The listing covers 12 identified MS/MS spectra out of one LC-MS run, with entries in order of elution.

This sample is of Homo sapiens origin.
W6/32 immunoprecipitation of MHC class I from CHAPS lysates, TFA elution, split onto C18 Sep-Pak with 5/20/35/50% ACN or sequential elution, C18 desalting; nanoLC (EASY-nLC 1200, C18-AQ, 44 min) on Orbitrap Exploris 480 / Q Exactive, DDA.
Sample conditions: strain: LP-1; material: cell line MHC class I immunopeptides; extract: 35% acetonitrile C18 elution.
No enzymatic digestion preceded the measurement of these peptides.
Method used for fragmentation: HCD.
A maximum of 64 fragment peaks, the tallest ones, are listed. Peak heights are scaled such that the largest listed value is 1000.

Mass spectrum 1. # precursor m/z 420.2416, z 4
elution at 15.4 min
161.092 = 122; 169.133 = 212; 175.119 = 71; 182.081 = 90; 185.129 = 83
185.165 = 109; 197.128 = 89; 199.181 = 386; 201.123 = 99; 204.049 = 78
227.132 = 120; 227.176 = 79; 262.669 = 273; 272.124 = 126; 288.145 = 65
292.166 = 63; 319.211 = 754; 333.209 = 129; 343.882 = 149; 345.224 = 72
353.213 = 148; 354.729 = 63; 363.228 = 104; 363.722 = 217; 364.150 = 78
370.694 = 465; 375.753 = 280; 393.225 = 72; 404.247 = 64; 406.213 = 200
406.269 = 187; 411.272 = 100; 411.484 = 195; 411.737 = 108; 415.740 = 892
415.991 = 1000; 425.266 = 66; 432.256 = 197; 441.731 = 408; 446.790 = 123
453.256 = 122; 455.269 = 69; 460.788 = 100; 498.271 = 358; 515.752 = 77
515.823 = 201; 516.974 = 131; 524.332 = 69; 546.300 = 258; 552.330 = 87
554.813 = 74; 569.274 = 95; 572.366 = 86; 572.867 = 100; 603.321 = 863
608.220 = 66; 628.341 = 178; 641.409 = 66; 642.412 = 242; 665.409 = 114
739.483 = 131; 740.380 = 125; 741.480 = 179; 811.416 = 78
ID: EGKRVLIAAHGNSLRG, secure
PTMs: none; Chemical formula: C71H124N26O21; Monoisotopic mass: 1676.9434 Da; Mass error: -3.7 ppm; Explained intensity: 55%; Source protein: Phosphoglycerate mutase 1 (PGAM1, P18669); Residues: 177-192
Peak assignments:
415.991 prec-NH3 4+
415.740 prec-H2O 4+
603.321 y6
370.694 y7 2+
441.731 y9 2+
199.181 LI-CO internal
498.271 y10 2+
546.300 y5
406.213 y8 2+
432.256 y4
516.974 y15 3+
333.209 b6-H2O 2+
740.380 y7
453.256 b4-H2O
227.132 b4-H2O 2+
665.409 b6-H2O
460.788 b9-H2O 2+
201.123 SL internal
552.330 b5-H2O
185.129 IA internal
227.176 LI internal
811.416 y8
554.813 y11 2+
393.225 IAAH internal
345.224 y3
455.269 y13 3+
425.266 b8-H2O 2+

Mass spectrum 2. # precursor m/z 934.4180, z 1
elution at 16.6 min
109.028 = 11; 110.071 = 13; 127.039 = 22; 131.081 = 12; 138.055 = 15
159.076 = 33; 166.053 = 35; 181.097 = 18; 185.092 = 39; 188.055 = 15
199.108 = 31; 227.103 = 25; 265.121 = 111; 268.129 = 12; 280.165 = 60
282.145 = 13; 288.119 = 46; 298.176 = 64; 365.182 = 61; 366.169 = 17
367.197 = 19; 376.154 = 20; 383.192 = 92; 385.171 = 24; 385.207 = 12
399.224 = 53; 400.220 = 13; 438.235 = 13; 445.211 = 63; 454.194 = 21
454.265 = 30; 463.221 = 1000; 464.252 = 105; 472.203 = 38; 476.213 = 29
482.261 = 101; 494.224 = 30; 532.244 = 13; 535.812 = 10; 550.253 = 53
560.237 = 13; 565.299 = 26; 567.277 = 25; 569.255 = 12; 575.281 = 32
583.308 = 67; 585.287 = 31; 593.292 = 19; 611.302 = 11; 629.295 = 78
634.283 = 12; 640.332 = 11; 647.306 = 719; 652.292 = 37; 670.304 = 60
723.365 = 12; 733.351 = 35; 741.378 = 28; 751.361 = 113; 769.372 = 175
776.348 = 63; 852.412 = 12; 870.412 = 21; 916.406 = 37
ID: SAEPSPTVM(ox), secure
PTMs: oxidation on M9; Chemical formula: C38H63N9O16S; Monoisotopic mass: 933.4113 Da; Mass error: -0.7 ppm; Explained intensity: 83%; Source protein: Paxillin (PXN, P49023); Residues: 126-134
Peak assignments:
463.221 y4
647.306 y6
769.372 b8
751.361 b8-H2O
265.121 y2
482.261 PSPTV internal
383.192 PSPT internal
629.295 y6-H2O
583.308 y6-CH4SO
298.176 PTV internal
445.211 y4-H2O
776.348 y7
280.165 PTV-H2O internal
670.304 b7
399.224 y4-CH4SO
550.253 y5
288.119 b3
185.092 PS internal
472.203 b5
916.406 prec-H2O
652.292 b7-H2O
166.053 y1
159.076 b2
199.108 PT internal
741.378 a8
227.103 EP internal
385.171 b4
454.194 b5-H2O
181.097 PT-H2O internal
366.169 y3
282.145 PSP internal
532.244 y5-H2O
385.207 SPTV internal
131.081 a2
569.255 b6

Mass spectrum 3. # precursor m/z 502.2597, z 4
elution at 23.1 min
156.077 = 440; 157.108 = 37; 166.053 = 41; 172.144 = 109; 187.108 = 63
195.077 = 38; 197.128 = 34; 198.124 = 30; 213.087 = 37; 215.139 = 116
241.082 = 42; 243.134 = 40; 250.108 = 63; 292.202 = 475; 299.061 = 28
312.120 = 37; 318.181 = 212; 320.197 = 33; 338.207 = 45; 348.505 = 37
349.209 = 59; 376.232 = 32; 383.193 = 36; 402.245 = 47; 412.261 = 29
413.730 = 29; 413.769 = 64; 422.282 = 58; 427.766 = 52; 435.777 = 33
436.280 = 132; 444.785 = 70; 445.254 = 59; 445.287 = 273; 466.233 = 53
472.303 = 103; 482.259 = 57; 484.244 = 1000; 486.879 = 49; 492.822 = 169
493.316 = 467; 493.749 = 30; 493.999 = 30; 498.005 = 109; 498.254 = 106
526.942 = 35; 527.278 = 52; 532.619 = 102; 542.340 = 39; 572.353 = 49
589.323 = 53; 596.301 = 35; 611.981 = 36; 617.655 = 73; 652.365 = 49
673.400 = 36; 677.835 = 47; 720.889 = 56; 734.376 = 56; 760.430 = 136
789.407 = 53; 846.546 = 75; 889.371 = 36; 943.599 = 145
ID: (pyro)-QEAVKLYNNHEIRSGKH, secure
PTMs: cyclisation to pyroglutamate on the N-terminus; Chemical formula: C87H136N28O27; Monoisotopic mass: 2005.0130 Da; Mass error: -1.6 ppm; Explained intensity: 23%; Source protein: Heterogeneous nuclear ribonucleoprotein Q (SYNCRIP, O60506); Residues: 217-233
Peak assignments:
156.077 y1
498.005 prec-NH3 4+
498.254 prec-NH3 4+ isotope
532.619 y13 3+
617.655 b16 3+
349.209 y6 2+
482.259 y8 2+
734.376 y12 2+
589.323 y15 3+
527.278 b13 3+ isotope
652.365 b6
677.835 y11 2+
241.082 b2
312.120 b3
213.087 a2
596.301 y10 2+
526.942 b13 3+
413.730 y7 2+

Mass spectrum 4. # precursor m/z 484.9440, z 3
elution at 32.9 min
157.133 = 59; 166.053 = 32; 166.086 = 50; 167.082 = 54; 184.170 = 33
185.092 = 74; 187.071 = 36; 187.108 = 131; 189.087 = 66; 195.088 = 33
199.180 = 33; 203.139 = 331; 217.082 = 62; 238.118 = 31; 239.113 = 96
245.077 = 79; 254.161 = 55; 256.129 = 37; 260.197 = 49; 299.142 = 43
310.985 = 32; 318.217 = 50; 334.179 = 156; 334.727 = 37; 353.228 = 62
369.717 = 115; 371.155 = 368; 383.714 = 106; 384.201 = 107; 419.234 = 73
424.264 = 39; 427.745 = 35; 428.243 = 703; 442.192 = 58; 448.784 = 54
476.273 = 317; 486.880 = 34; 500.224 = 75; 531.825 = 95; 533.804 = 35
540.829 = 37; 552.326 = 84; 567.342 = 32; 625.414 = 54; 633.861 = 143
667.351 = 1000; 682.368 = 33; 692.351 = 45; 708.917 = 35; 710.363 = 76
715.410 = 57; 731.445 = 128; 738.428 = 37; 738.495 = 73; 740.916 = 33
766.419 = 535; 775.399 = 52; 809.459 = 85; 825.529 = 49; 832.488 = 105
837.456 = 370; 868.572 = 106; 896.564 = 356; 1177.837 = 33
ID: GAKRVIISAPSADAP, probable
PTMs: none; Chemical formula: C63H109N19O20; Monoisotopic mass: 1451.8096 Da; Mass error: +0.4 ppm; Explained intensity: 16%; Source protein: Glyceraldehyde-3-phosphate dehydrogenase (GAPDH, P04406); Residues: 115-129
Peak assignments:
896.564 b9
633.861 b13 2+
187.108 y2
868.572 a9
531.825 b11-H2O 2+
738.495 b7
442.192 y5-H2O
448.784 b9 2+
625.414 b6
825.529 b8
540.829 b11 2+
567.342 b12-H2O 2+
Probable second peptide in the scan: HTFGGPLLK (2+), giving b2 239.113, y2 260.197, b5 500.224, b7 710.363, y7 731.445, y8 832.488

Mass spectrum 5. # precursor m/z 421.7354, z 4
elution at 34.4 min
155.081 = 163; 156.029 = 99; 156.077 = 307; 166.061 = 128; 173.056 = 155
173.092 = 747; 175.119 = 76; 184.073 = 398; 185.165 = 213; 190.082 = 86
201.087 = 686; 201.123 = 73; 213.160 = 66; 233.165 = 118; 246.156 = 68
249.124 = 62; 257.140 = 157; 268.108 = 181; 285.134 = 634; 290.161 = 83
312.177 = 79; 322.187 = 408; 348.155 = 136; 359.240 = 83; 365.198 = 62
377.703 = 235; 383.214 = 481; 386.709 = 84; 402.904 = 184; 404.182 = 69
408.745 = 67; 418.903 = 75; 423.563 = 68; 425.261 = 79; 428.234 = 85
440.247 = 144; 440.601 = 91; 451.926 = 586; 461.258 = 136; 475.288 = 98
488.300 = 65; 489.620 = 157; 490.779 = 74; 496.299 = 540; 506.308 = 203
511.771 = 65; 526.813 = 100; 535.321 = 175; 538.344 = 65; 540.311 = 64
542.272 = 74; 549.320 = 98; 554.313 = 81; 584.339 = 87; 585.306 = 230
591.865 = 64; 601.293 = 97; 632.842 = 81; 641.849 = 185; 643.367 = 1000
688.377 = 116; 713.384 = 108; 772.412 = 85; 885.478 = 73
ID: FHGTVKAENGKLVING, probable
PTMs: none; Chemical formula: C75H122N22O22; Monoisotopic mass: 1682.9104 Da; Mass error: +1.2 ppm; Explained intensity: 16%; Source protein: Glyceraldehyde-3-phosphate dehydrogenase (GAPDH, P04406); Residues: 56-71
Peak assignments:
285.134 b2
585.306 b11 2+
641.849 b12 2+
257.140 a2
173.056 y2-NH3
461.258 b13 3+
190.082 y2
428.234 b12 3+
632.842 b12-H2O 2+
542.272 b5

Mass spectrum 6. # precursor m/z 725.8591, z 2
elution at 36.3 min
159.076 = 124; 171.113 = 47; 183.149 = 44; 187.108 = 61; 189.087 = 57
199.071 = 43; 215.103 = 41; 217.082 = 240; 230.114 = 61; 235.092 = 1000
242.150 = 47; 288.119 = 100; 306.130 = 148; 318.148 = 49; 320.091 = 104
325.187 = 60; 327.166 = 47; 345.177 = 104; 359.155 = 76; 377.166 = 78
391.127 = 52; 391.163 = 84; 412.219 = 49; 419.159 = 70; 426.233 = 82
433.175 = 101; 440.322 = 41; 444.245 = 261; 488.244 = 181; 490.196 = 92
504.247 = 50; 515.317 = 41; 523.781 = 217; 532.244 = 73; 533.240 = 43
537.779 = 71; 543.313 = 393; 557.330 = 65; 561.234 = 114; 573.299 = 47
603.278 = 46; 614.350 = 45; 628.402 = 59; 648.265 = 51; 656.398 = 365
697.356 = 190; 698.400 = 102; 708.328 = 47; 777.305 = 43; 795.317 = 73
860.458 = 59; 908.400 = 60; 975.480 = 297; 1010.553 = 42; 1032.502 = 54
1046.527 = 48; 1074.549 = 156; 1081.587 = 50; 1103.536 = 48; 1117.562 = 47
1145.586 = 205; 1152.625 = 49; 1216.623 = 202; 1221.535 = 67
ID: TDKVVIGM(ox)DVAASE, secure
PTMs: oxidation on M8; Chemical formula: C60H103N15O24S; Monoisotopic mass: 1449.7021 Da; Mass error: +1.1 ppm; Explained intensity: 76%; Source protein: Alpha-enolase (ENO1, P06733); Residues: 237-250
Peak assignments:
235.092 y2
543.313 b5
656.398 b6
975.480 b9
444.245 b4
217.082 b2
1145.586 b11
1216.623 b12
488.244 b9 2+
1074.549 b10
306.130 y3
159.076 AS internal
320.091 GM(ox)D internal
345.177 b3
433.175 IGM(ox)D internal
288.119 y3-H2O
426.233 b4-H2O
377.166 y4
359.155 y4-H2O
795.317 y8
537.779 b10 2+
419.159 GM(ox)DV internal
230.114 AAS internal
187.108 DV-CO internal
908.400 y9
860.458 b8
628.402 a6
189.087 a2
1081.587 b11-CH4SO
318.148 IGM(ox) internal
1152.625 b12-CH4SO
171.113 IG internal
327.166 b3-H2O
573.299 b11 2+
242.150 VAA internal
199.071 b2-H2O
777.305 y8-H2O
1010.553 b10-CH4SO
515.317 a5
440.322 KVVI internal
215.103 DV internal

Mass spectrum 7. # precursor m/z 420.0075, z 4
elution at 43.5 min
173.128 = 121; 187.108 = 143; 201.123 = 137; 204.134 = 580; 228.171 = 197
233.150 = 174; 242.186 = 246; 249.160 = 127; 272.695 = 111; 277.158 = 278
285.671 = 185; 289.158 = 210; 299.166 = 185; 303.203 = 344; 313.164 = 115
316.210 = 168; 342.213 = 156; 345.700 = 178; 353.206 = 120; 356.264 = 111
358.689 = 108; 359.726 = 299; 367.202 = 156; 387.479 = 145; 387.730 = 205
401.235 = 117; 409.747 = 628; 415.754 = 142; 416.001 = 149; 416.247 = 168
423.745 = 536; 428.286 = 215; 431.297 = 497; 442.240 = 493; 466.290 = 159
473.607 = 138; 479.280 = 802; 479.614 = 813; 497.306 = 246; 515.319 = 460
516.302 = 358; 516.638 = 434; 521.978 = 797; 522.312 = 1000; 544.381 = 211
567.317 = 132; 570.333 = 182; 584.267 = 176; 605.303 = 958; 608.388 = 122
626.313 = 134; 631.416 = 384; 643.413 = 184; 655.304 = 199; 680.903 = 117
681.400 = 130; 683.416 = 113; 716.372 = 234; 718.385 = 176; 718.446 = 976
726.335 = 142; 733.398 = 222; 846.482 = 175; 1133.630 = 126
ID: LKGRLDYLSSLKVKG, secure
PTMs: none; Chemical formula: C76H133N21O21; Monoisotopic mass: 1675.9985 Da; Mass error: +1.4 ppm; Explained intensity: 59%; Source protein: Amino acid transporter heavy chain SLC3A2 (SLC3A2, P08195); Residues: 244-258
Peak assignments:
522.312 y14 3+ isotope
718.446 y7
479.614 y13 3+ isotope
479.280 y13 3+
521.978 y14 3+
204.134 y2
423.745 b7 2+
431.297 y4
442.240 GRLD internal
631.416 y6
303.203 y3
359.726 y7 2+
242.186 b2
428.286 SLKV internal
544.381 y5
228.171 KV internal
846.482 b7
416.247 b11 3+
316.210 y6 2+
342.213 b6 2+
416.001 prec-NH3 4+ isotope
187.108 y2-NH3
415.754 prec-NH3 4+
201.123 LS internal
567.317 b10 2+
681.400 y12-H2O 2+ isotope
1133.630 b10
173.128 LS-CO internal
680.903 y12-H2O 2+
683.416 b6
272.695 y5 2+
356.264 KVK internal

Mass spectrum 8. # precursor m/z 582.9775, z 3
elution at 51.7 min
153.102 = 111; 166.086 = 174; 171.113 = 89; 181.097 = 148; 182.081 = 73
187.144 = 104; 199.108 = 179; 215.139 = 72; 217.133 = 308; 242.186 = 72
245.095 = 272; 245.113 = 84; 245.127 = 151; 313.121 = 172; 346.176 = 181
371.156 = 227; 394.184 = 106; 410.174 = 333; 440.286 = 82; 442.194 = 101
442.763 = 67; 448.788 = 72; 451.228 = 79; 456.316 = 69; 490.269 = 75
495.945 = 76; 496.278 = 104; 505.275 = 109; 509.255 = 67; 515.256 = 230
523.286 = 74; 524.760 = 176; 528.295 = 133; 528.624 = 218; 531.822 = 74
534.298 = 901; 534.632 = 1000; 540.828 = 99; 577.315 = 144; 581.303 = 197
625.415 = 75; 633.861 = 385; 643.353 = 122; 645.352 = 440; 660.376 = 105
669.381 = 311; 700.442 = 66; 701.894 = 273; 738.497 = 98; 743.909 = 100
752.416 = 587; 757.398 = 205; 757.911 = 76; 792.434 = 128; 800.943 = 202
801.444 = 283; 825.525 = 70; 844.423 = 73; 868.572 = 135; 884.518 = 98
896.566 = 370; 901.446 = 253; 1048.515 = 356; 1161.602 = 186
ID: GAKRVIISAPSADAPM(ox)F, secure
PTMs: oxidation on M16; Chemical formula: C77H127N21O23S; Monoisotopic mass: 1745.9134 Da; Mass error: -1.6 ppm; Explained intensity: 25%; Source protein: Glyceraldehyde-3-phosphate dehydrogenase (GAPDH, P04406); Residues: 115-131
Peak assignments:
633.861 b13 2+
896.566 b9
410.174 y3
669.381 b14 2+
371.156 PSAD internal
346.176 y3-CH4SO
166.086 y1
313.121 y2
868.572 a9
660.376 b14-H2O 2+
442.194 PSADA internal
540.828 b11 2+
738.497 b7
625.415 b6
531.822 b11-H2O 2+
448.788 b9 2+
825.525 b8

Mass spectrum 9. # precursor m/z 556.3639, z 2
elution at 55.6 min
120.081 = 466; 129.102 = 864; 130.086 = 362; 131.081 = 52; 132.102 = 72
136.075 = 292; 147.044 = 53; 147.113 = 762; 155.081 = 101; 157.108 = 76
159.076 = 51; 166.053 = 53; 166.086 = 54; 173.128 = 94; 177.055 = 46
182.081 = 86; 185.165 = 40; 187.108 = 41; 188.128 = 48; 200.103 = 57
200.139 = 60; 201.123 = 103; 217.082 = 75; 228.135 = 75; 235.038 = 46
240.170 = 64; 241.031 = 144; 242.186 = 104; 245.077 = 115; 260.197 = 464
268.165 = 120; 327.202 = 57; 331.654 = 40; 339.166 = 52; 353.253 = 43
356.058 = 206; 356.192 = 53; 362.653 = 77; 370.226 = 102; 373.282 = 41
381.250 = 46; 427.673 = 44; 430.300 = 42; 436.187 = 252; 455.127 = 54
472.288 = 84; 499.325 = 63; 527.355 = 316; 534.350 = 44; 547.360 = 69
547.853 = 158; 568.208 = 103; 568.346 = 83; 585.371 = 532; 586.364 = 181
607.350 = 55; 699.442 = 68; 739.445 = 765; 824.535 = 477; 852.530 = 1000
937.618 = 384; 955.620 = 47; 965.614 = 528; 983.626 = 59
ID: RTTLLPGLLK, secure
PTMs: none; Chemical formula: C51H94N14O13; Monoisotopic mass: 1110.7125 Da; Mass error: +0.7 ppm; Explained intensity: 67%; Source protein: Phenylalanine--tRNA ligase beta subunit (FARSB, Q9NSD9); Residues: 451-460
Peak assignments:
852.530 b8
129.102 y1-H2O
739.445 b7
147.113 y1
585.371 b5
965.614 b9
824.535 a8
260.197 y2
937.618 a9
130.086 y1-NH3
527.355 y5
547.853 prec-NH3 2+
268.165 LPG internal
242.186 y2-H2O
370.226 b7 2+
155.081 PG internal
472.288 b4
568.346 b5-NH3
547.360 prec-H2O 2+
955.620 y9
381.250 LLPG internal
430.300 y4
373.282 y3

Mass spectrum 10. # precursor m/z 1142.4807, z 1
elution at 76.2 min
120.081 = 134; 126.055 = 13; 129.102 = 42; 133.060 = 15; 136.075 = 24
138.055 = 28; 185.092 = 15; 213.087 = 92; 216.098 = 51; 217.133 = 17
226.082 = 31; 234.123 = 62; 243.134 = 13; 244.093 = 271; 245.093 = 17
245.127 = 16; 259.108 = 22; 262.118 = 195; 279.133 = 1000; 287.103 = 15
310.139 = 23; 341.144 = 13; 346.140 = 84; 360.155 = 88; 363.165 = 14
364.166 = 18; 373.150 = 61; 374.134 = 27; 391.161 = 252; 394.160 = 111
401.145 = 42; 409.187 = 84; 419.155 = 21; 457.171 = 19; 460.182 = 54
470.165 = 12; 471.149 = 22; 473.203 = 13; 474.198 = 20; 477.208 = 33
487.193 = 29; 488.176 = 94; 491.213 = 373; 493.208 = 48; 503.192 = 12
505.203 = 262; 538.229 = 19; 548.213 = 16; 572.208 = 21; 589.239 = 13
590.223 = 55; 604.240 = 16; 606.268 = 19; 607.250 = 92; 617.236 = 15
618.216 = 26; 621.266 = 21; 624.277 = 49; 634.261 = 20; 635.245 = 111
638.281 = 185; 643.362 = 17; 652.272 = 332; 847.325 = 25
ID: NEFNFPDPY, secure
PTMs: none; Chemical formula: C54H67N11O17; Monoisotopic mass: 1141.4716 Da; Mass error: +1.6 ppm; Explained intensity: 81%; Source protein: 4'-phosphopantetheine phosphatase (PANK4, Q9NVE7); Residues: 515-523
Peak assignments:
279.133 y2
491.213 y4
652.272 b5
244.093 b2
505.203 b4
391.161 b3
262.118 FN internal
638.281 y5
120.081 imm(F)
635.245 b5-NH3
394.160 y3
488.176 b4-NH3
213.087 PD internal
360.155 FPD internal
409.187 FNF internal
234.123 FN-CO internal
216.098 a2
624.277 a5
477.208 a4
487.193 b4-H2O
847.325 b7-NH3
136.075 imm(Y)
310.139 PDP internal
634.261 b5-H2O
474.198 NFPD internal
538.229 EFNF internal
217.133 FP-CO internal
245.127 FP internal
185.092 PD-CO internal
363.165 a3
473.203 y4-H2O

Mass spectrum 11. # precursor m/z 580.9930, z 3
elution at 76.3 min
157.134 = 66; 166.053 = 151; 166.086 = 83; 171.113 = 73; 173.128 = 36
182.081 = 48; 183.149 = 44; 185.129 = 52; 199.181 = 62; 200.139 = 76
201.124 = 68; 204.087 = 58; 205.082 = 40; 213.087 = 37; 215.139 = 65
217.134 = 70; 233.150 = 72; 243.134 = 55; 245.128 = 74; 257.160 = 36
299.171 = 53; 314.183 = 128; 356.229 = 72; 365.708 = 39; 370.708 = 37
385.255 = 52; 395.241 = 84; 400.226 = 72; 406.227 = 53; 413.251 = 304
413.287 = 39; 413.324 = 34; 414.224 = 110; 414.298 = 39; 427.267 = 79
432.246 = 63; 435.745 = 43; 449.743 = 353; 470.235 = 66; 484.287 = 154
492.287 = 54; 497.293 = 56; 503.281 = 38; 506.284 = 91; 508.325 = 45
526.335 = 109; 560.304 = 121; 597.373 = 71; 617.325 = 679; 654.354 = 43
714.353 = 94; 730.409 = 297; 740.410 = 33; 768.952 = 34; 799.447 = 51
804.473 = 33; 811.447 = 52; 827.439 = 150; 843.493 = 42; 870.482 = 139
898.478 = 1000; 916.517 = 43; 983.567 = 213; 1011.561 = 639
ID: SPERPFLAILGGAKVAD, secure
PTMs: none; Chemical formula: C79H129N21O23; Monoisotopic mass: 1739.9570 Da; Mass error: +0.1 ppm; Explained intensity: 69%; Source protein: Phosphoglycerate kinase 1 (PGK1, P00558); Residues: 203-219
Peak assignments:
898.478 b8
617.325 y7
1011.561 b9
449.743 b8 2+
730.409 y8
983.567 a9
827.439 b7
870.482 a8
314.183 GGAK internal
560.304 y6
414.224 b7 2+
714.353 b6
506.284 b9 2+
200.139 AK internal
245.128 PF internal
171.113 LG internal
356.229 GAKV internal
217.134 PF-CO internal
470.235 b4
157.134 LA-CO internal
432.246 y4
299.171 LGGA internal
185.129 LA internal
799.447 a7
843.493 y9
205.082 y2
365.708 y8 2+
503.281 y5
257.160 GAK internal
768.952 b15 2+
740.410 PERPFL internal
804.473 b16 2+

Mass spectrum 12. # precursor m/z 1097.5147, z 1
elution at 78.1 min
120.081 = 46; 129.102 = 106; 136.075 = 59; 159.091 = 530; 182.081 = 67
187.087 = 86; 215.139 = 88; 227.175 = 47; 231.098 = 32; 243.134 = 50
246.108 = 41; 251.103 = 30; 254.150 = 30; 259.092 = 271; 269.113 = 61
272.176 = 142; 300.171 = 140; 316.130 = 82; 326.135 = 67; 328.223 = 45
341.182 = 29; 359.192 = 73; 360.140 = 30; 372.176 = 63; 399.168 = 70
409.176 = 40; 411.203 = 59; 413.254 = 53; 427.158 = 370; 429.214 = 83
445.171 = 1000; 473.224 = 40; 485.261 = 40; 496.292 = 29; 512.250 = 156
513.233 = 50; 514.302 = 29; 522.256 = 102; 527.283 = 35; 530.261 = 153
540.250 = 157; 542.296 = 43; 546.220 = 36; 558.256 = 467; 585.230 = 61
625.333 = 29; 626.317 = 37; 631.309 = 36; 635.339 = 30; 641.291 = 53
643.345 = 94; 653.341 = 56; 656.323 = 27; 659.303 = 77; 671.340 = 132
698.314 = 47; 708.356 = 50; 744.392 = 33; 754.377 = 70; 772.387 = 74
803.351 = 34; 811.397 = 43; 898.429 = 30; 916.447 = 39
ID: EEWILTGSY, secure
PTMs: none; Chemical formula: C51H72N10O17; Monoisotopic mass: 1096.5077 Da; Mass error: -0.2 ppm; Explained intensity: 72%; Source protein: Ribosome biogenesis protein WDR12 (WDR12, Q9GZL7); Residues: 111-119
Peak assignments:
445.171 b3
159.091 imm(W)
558.256 b4
259.092 b2
540.250 b4-H2O
530.261 a4
272.176 WI-CO internal
300.171 WI internal
671.340 b5
522.256 y5-H2O
643.345 a5
215.139 LT internal
429.214 EWI internal
316.130 EW internal
772.387 b6
359.192 LTGS internal
754.377 b6-H2O
326.135 y3
182.081 y1
269.113 y2
411.203 EWI-H2O internal
136.075 imm(Y)
413.254 WIL internal
227.175 IL internal
328.223 ILT internal
811.397 b7-H2O
542.296 EWIL internal
246.108 TGS internal
409.176 y4-H2O
916.447 b8
744.392 a6
231.098 a2
635.339 y6-H2O
898.429 b8-H2O
251.103 y2-H2O
514.302 WILT internal